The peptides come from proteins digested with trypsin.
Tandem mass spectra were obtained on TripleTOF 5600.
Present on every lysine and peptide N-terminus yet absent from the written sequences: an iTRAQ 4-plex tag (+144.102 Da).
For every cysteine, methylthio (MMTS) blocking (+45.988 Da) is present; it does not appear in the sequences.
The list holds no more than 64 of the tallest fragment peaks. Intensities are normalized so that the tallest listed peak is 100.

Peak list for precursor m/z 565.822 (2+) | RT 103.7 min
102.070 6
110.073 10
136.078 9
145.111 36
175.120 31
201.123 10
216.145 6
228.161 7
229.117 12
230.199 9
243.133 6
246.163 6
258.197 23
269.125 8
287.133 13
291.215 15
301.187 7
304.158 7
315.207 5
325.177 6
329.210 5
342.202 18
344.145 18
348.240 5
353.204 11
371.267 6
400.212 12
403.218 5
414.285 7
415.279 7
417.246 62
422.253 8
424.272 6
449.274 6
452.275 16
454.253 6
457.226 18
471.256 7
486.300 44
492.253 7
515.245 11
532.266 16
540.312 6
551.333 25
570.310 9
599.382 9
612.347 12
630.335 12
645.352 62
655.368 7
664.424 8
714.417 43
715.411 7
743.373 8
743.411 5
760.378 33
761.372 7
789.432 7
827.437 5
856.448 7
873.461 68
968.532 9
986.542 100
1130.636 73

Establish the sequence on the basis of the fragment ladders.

The precursor ion (m/z 565.822, charge 2+) has a neutral mass of 1129.629 Da.

y ladder (C-terminus first), start = water + proton (19.018):
y1 175.120: +156.102 = R
y2 304.158: +129.038 = E
y3 417.246: +113.088 = L/I
y4 532.266: +115.020 = D
y5 645.352: +113.086 = L/I
y6 760.378: +115.026 = D
y7 873.461: +113.083 = L/I
How far from the last y ion to MH+? 257.18 = L/I with the terminal +144.10

Beginning at a proton (1.007), read the b ions from the N-terminus:
b1 258.197: +257.190 = L/I with the terminal +144.10
b3 486.300: +228.103 = maybe D + L/I, or E + V, or M + P, or N + N; order not shown
b4 599.382: +113.082 = L/I
b5 714.417: +115.035 = D
From the final b ion to the full peptide (MH+, water subtracted): 398.21 = a gap, not read here

This spectrum was matched to LLDLDIER, which has a computed mass of 1129.646 Da. Caveat: nothing in these steps tells L from I.

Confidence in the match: 99%
Fragment annotation: 175.120 [y1] | 201.123 [LD-CO internal] | 229.117 [LD internal] | 230.199 [a1] | 243.133 [IE internal] | 258.197 [b1] | 287.133 [y2-NH3] | 304.158 [y2] | 342.202 [LDL internal] | 344.145 [DLD internal] | 400.212 [y3-NH3] | 417.246 [y3] | 457.226 [LDLD internal] | 486.300 [b3] | 515.245 [y4-NH3] | 532.266 [y4] | 599.382 [b4] | 645.352 [y5] | 714.417 [b5] | 760.378 [y6] | 856.448 [y7-NH3] | 873.461 [y7]